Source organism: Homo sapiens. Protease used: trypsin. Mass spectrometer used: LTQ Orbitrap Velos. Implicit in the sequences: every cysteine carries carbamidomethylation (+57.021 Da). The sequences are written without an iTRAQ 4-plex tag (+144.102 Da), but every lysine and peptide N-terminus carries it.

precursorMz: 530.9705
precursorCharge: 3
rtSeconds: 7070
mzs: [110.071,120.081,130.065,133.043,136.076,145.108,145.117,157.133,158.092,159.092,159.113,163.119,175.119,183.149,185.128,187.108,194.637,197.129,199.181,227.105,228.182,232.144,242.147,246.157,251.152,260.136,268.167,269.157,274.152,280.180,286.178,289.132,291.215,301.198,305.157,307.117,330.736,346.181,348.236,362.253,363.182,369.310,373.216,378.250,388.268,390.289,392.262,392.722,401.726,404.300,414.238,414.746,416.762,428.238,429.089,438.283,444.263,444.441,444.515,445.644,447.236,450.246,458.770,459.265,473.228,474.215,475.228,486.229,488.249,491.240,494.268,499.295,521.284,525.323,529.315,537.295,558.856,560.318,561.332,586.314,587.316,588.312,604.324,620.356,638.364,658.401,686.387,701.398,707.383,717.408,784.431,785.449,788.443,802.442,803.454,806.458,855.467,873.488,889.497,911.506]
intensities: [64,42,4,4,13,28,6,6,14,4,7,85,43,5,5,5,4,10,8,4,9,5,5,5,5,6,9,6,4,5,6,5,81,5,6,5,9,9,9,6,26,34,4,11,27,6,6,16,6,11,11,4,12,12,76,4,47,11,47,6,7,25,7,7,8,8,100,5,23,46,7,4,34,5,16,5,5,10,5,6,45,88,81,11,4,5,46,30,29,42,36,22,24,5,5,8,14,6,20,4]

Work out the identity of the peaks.
444.26 (y9-H2O^2), 686.39 (b5), 587.32 (b4), 175.12 (y1), 120.08 (immonium F), 521.28 (y5), 707.38 (y7), 450.25 (y4), 788.44 (y8-H2O), 488.25 (b3), 785.45 (b6), 158.09 (y1-NH3), 620.36 (y6), 268.17 (int(VVS-H2O)), 806.46 (y8), 260.14 (b1), 305.16 (y2-NH3), 286.18 (int(VVS)), 232.14 (a1), 373.22 (b2)

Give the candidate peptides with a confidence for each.
DLDVVVVSVAGAFR
Est. probability: 99%
Likely co-fragmented peptide: SNEILTAIIQGMR, charge 3, m/z 530.63; its peaks: 363.18 (y3), 475.23 (b3), 491.24 (y4), 588.31 (b4), 604.32 (y5), 701.40 (b5), 717.41 (y6), 802.44 (b6), 889.50 (y8)